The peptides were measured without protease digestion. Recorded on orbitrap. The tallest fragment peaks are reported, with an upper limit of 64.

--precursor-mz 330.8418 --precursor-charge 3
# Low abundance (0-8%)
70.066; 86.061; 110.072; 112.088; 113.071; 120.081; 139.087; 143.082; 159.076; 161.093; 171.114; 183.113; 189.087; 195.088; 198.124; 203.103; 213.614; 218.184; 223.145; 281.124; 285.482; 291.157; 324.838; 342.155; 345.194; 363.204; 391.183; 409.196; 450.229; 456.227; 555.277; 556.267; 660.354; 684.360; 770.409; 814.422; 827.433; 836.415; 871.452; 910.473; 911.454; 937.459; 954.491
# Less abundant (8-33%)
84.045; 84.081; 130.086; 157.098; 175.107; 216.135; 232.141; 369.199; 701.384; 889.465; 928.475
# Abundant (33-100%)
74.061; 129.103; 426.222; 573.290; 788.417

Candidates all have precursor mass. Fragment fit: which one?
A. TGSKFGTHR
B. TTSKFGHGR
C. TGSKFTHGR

B, sequence TTSKFGHGR. b and y ions with a match: 2 for A, 9 for B and 4 for C.

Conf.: 99%
Fragment annotation:
mz,ion
74.06,a1
84.08,K-NH3 immonium
110.07,H immonium
112.09,R-NH3 immonium
120.08,F immonium
161.09,internal-TS-CO
175.11,a2
189.09,internal-TS
195.09,internal-GH
198.12,internal-SK-H2O
203.10,b2
213.61,y4++
216.14,internal-SK
232.14,y2
324.84,prec-H2O+++
342.16,internal-FGH
345.19,internal-SKF-H2O
363.20,internal-SKF
369.20,y3
409.20,y4-NH3
426.22,y4
556.27,y5-NH3
573.29,y5
684.36,y6-NH3
701.38,y6
770.41,y7-H2O
788.42,y7
871.45,y8-H2O
889.47,y8